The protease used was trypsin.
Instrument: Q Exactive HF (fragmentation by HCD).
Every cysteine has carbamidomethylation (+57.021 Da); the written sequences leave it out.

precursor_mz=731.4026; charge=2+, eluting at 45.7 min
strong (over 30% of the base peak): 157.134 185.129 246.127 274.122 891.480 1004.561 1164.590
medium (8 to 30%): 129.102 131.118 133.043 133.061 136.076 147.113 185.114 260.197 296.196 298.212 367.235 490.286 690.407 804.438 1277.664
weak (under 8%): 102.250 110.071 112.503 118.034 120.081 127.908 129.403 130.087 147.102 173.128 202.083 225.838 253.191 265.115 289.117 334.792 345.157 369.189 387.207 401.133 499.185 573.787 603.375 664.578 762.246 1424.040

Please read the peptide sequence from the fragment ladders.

The neutral mass is 1460.791 Da for the 2+ precursor at m/z 731.4026.

Reading from the C-terminal end, the y series starts at water plus a proton (19.018):
y1 147.113: +128.095 = K
y2 260.197: +113.084 = L/I
y4 490.286: +230.089 = perhaps E + T, or M + V (order unknown)
y5 603.375: +113.089 = L/I
y6 690.407: +87.032 = S
y7 804.438: +114.031 = N
y8 891.480: +87.042 = S
y9 1004.561: +113.081 = L/I
y10 1164.590: +160.029 = C(+57.02)
y11 1277.664: +113.074 = L/I
From: last y ion; to: whole peptide (MH+); difference: 184.13 = perhaps A + L/I (order unknown)

We read the b series from the N-terminus, starting from a proton (1.007):
b2 185.129: +184.122 = perhaps A + L/I (order unknown)
b3 298.212: +113.083 = L/I

These steps get as far as <184.122>LCLSNSL<230.089>LK, leaving the gaps open. I and L are not distinguished.

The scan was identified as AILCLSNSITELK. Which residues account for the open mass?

184.122 Da is AI, whose residues add up to 184.121.
230.089 Da is TE, whose residues add up to 230.090.
Total: 1460.791 Da calculated, 1460.791 Da from the precursor.

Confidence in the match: 99%
Fragment annotation: 147.11 y1 | 260.20 y2 | 490.29 y4 | 603.38 y5 | 690.41 y6 | 804.44 y7 | 891.48 y8 | 1004.56 y9 | 1164.59 y10 | 1277.66 y11 | 185.13 b2 | 298.21 b3 | 129.10 y1-H2O | 130.09 y1-NH3 | 157.13 a2 | 202.08 SN internal | 246.13 LC-CO internal | 274.12 LC internal | 289.12 SNS internal | 387.21 ILC internal | 133.04 immonium C(cam)